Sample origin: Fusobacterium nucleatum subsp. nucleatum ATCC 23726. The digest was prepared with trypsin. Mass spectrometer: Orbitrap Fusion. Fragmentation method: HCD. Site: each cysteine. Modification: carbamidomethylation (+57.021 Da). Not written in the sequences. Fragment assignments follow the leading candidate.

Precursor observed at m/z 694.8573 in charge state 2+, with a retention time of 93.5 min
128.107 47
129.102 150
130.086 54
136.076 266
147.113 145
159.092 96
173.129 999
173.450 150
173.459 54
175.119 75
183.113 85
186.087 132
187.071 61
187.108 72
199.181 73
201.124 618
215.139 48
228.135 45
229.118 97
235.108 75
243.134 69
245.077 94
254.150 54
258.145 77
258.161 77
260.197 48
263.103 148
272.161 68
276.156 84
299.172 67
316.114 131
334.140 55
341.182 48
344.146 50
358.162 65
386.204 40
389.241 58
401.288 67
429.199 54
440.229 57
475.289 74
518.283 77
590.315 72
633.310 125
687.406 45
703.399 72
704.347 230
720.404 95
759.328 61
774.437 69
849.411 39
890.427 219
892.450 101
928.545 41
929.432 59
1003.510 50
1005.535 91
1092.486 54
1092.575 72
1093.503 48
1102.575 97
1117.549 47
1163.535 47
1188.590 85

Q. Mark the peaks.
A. 147.11 y1, 276.16 y2, 389.24 y3, 518.28 y4, 633.31 y5, 704.35 y6, 890.43 y7, 1003.51 y8, 1117.55 y9, 1188.59 y10, 201.12 b2, 272.16 b3, 386.20 b4, 129.10 y1-H2O, 130.09 y1-NH3, 258.15 y2-H2O, 183.11 b2-H2O, 254.15 b3-H2O, 173.13 a2, 186.09 AN internal, 187.07 AD internal, 215.14 EL-CO internal, 228.14 NL internal, 243.13 EL internal, 245.08 DE internal, 299.17 ANL internal, 316.11 ADE internal, 358.16 DEL internal, 429.20 ADEL internal, 159.09 W immonium

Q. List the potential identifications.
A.
* TVANLWADELEK | very high, 99%
Likely co-fragmented peptide: YGITREEQDAFALDSQLK, 3+, precursor 695.35. Ions: 260.20 y2, 475.29 y4, 590.32 y5, 703.40 y6, 774.44 y7, 849.41 b7, 1163.54 b10